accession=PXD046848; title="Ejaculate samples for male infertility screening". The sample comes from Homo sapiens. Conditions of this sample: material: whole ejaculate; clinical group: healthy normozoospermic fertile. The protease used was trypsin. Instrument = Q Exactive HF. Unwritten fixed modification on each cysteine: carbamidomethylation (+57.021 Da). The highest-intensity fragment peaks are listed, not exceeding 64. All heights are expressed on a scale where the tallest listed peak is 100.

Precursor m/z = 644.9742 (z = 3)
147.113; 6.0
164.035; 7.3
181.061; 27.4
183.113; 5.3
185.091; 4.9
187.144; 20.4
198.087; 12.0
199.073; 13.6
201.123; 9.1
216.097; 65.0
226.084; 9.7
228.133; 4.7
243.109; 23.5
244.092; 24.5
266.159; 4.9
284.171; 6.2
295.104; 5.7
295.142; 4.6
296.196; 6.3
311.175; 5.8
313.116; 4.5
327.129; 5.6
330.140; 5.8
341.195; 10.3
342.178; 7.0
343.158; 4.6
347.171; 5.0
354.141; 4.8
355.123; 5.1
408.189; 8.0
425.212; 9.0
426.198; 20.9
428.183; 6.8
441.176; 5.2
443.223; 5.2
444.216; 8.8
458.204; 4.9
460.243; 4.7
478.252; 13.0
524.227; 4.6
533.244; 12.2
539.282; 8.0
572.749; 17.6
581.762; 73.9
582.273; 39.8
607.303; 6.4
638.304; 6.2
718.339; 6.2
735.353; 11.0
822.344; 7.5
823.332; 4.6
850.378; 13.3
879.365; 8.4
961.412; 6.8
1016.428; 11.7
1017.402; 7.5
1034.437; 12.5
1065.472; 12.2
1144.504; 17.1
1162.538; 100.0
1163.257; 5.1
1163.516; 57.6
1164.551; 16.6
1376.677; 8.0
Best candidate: SQNQVTIPSQDQEHGHK (prob. 0.99)
Mods: none
Formula: C79H125N27O30
Error: -4.0 ppm
Bonds covered: 14 of 16
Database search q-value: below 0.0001
Observed mass: 1931.901 Da
Peak labels:
147.11  y1
183.11  int(VT-H2O)
185.09  int(PS)
198.09  b2-H2O
199.07  b2-NH3
201.12  int(VT)
216.10  b2
228.13  int(QV)
243.11  int(QN)
244.09  int(QD)
284.17  y2
295.14  y5-H2O^2
313.12  b3-NH3
330.14  b3
341.20  y3
342.18  int(NQV)
441.18  b4-NH3
443.22  int(NQVT)
458.20  b4
460.24  y4-H2O
478.25  y4
524.23  y9-H2O^2
533.24  y9^2
581.76  y10^2
607.30  y5
638.30  y11^2
718.34  y6-NH3
735.35  y6
850.38  y7
961.41  y8-NH3
1065.47  y9
1144.50  y10-H2O
1162.54  y10
1376.68  y12